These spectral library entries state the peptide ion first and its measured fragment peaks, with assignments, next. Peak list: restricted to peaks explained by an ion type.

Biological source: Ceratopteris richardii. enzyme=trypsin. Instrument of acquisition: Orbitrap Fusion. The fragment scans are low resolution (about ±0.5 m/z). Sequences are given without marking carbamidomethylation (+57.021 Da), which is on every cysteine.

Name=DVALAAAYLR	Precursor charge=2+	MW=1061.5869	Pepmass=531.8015
"peak_mz","rel_int","label"
"175.10","0.06","y1"
"187.08","0.08","a2"
"215.20","0.09","b2"
"286.12","0.17","b3"
"288.27","0.11","y2"
"399.26","0.28","b4"
"451.29","0.26","y3"
"470.25","0.33","b5"
"471.23","0.10","b5 isotope"
"522.41","1.00","y4"
"541.40","0.13","b6"
"593.36","0.45","y5"
"594.25","0.15","y5 isotope"
"612.38","0.19","b7"
"613.36","0.08","b7 isotope"
"664.33","0.49","y6"
"665.34","0.20","y6 isotope"
"775.46","0.11","b8"
"777.48","0.15","y7"
"778.47","0.07","y7 isotope"
"848.46","0.30","y8"
"849.53","0.15","y8 isotope"
"888.56","0.08","b9"
ID confidence: confident

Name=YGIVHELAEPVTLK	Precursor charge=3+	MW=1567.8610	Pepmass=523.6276
"peak_mz","rel_int","label"
"221.06","0.13","b2"
"279.26","0.21","y5²⁺"
"334.22","0.06","b3"
"350.19","0.06","b6²⁺"
"361.30","0.07","y3"
"406.89","0.11","b7²⁺"
"442.40","0.18","b8²⁺ or y4-H2O"
"506.70","0.41","b9²⁺"
"557.39","0.79","y5"
"558.38","0.28","y5 isotope"
"569.00","0.18","y10²⁺"
"570.30","0.06","b5"
"618.56","0.67","y11²⁺"
"675.05","0.79","y12²⁺"
"686.46","0.28","y6"
"687.39","0.07","y6 isotope"
"699.30","0.09","b6"
"703.32","1.00","y13²⁺"
"757.47","0.33","y7"
"758.50","0.14","y7 isotope"
"812.38","0.08","b7"
"870.52","0.08","y8"
"883.45","0.11","b8"
"884.37","0.07","b8 isotope"
"1012.48","0.15","b9"
"1013.52","0.08","b9 isotope"
ID confidence: confident